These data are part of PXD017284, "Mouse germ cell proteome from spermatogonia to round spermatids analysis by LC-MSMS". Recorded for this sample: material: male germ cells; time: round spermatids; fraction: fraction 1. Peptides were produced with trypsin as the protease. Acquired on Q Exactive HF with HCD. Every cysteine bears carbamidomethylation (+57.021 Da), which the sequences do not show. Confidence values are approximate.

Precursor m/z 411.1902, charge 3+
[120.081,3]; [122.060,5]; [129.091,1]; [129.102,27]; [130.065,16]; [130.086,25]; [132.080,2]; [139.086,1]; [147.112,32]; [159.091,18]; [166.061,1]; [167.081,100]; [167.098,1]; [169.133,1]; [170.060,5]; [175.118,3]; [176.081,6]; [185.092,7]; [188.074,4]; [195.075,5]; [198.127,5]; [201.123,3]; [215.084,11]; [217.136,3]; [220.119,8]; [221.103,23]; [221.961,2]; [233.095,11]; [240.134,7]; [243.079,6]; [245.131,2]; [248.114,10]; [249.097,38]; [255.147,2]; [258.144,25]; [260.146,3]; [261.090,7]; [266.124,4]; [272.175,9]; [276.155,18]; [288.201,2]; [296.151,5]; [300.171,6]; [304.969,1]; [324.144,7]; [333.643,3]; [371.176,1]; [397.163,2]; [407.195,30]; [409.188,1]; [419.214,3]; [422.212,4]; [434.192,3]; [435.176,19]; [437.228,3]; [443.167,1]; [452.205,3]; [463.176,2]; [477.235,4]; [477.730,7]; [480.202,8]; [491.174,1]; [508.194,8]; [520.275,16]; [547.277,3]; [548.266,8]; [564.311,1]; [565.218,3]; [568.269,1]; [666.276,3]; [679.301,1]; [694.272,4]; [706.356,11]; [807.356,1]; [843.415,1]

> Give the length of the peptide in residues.
Residue count: 9.

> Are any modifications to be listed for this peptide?
No, nothing to report.

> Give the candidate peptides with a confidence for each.
EMQHWIMEK
Match probability: 99%

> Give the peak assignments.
{"129.102": "y1-H2O", "130.086": "y1-NH3", "147.112": "y1", "159.091": "imm W", "233.095": "a2", "243.079": "b2-H2O", "258.144": "y2-H2O", "261.090": "b2", "276.155": "y2", "397.163": "int MQH", "407.195": "y3", "422.212": "y6++", "437.228": "int HWI", "452.205": "int QHW", "477.235": "y7-H2O++", "477.730": "y7-NH3++", "508.194": "b4-H2O", "520.275": "y4", "568.269": "int HWIM", "694.272": "b5-H2O", "706.356": "y5", "807.356": "b6-H2O", "843.415": "y6"}

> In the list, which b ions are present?
b2.

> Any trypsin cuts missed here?
No, none.

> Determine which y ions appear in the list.
y1, y2, y3, y4, y5 and y6.

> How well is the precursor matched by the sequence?
Using the theoretical m/z of 411.1915, one obtains an error of -3.1 ppm.